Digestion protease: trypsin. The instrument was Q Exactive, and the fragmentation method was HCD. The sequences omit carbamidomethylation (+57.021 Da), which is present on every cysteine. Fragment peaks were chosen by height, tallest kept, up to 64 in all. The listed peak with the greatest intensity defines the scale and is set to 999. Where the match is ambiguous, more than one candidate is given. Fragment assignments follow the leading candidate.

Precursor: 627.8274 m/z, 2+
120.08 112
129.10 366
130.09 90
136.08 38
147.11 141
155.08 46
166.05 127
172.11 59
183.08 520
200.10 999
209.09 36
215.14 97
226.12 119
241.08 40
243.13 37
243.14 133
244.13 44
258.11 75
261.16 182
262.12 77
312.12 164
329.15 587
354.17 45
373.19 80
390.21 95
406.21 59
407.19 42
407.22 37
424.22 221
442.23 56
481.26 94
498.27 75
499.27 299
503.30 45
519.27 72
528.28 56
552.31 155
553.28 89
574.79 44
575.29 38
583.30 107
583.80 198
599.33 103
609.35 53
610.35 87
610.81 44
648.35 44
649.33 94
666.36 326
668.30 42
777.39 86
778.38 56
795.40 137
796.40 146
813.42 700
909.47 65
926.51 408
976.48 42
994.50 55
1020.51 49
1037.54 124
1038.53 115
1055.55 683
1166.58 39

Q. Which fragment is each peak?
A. [(147.11, "y1 +K"), (261.16, "y2 +N"), (424.22, "y3 +Y"), (552.31, "y4 +K"), (666.36, "y5 +N"), (813.42, "y6 +F"), (407.22, "y6²⁺"), (926.51, "y7 +I"), (1055.55, "y8 +E"), (528.28, "y8²⁺"), (200.10, "b2 +AQ"), (329.15, "b3 +E"), (442.23, "b4 +I"), (994.50, "b8"), (129.10, "y1-H2O"), (130.09, "y1-NH3"), (243.14, "y2-H2O"), (244.13, "y2-NH3"), (406.21, "y3-H2O"), (407.19, "y3-NH3"), (649.33, "y5-NH3"), (796.40, "y6-NH3"), (1037.54, "y8-H2O"), (1038.53, "y8-NH3"), (519.27, "y8-H2O²⁺"), (1166.58, "y9-NH3"), (583.30, "y9-H2O²⁺"), (583.80, "y9-NH3²⁺"), (183.08, "b2-NH3"), (312.12, "b3-NH3"), (976.48, "b8-H2O"), (172.11, "a2"), (215.14, "internal-EI-CO"), (243.13, "internal-EI"), (258.11, "internal-QE"), (262.12, "internal-FN"), (390.21, "internal-FNK"), (503.30, "internal-IFNK"), (553.28, "internal-FNKY"), (120.08, "Imm-F"), (136.08, "Imm-Y")]

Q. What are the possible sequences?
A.
#1 AQEIFNKYNK, high

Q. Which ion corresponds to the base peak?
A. m/z: 200.10 | Ion: b2 | Description: the first 2 residues (AQ), charge 1+

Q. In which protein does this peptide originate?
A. Voltage-dependent calcium channel subunit alpha-2/delta-1 (CACNA2D1, P54289), residues 369 to 378.